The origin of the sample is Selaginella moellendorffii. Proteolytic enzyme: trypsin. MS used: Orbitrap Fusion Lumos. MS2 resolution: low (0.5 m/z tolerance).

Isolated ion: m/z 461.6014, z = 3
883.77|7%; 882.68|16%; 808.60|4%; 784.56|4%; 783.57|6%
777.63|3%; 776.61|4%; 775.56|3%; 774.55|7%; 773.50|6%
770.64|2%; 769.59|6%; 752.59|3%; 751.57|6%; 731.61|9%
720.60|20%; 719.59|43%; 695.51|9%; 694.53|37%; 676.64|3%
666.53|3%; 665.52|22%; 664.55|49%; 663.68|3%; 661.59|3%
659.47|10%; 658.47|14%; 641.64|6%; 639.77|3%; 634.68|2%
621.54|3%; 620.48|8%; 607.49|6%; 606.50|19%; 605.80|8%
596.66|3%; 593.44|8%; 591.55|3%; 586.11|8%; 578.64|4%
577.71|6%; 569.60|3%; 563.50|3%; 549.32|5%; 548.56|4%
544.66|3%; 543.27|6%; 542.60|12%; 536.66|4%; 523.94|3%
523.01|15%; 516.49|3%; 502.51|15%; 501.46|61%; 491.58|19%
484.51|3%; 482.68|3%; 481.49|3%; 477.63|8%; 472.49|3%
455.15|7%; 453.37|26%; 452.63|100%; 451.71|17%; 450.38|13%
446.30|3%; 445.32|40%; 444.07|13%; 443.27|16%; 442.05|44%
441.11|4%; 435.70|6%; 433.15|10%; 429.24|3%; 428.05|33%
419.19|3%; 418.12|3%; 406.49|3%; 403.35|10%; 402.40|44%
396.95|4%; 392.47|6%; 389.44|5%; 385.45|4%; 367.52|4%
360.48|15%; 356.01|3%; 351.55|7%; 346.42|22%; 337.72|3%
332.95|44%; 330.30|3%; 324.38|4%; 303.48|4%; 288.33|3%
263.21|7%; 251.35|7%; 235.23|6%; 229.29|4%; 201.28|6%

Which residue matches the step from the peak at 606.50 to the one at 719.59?
Gap 113.09: leucine or isoleucine (L/I), residue mass 113.08.

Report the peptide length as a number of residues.
The peptide is 12 residues long.

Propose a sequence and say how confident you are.
LVHQAGLYVNLR
Confidence: 0.99

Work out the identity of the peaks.
ion	m/z
y2	288.33
y5++	332.95
b7++	360.48
y3	402.40
y3 iso1	403.35
b8++	442.05
a4	450.38
y8++	453.37
b9++	491.58
y4	501.46
y4 iso1	502.51
b6	606.50
b6 iso1	607.49
y5	664.55
y5 iso1	665.52
b7	719.59
b7 iso1	720.60
b8	882.68
b8 iso1	883.77

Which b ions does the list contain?
b6, b7, b8 and b9.